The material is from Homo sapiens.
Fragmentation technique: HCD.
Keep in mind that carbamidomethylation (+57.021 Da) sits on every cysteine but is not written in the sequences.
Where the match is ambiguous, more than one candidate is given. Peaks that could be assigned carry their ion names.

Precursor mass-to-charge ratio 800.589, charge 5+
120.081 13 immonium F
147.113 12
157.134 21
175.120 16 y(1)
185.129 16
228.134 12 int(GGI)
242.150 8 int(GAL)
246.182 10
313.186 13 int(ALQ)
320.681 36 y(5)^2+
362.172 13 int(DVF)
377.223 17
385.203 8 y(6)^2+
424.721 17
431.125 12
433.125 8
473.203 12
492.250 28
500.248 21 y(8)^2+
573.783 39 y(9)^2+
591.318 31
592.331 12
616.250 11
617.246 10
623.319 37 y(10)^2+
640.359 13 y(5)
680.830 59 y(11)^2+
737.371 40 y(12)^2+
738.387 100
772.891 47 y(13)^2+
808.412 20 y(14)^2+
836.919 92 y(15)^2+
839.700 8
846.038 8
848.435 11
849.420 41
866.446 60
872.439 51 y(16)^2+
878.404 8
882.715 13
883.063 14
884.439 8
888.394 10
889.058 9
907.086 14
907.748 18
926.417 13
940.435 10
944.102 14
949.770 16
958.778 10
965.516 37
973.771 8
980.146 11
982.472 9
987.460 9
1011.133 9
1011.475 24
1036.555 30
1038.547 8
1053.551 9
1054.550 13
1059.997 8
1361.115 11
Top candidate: [Carbamyl]-CARGGIVDEGALLRALQSGQCAGAALDVFTEEPPRDR (very likely, 90%)
PTMs: carbamylation on the N-terminus; Chemical formula: C166H272N54O57S2; Share of listed intensity explained: 41%; Protein: D-3-phosphoglycerate dehydrogenase (PHGDH, O43175); Location: 234-270; Measured neutral mass: 3997.909 Da; Residues whose order the peaks leave open: C1-C21, T30-E31, P33-D36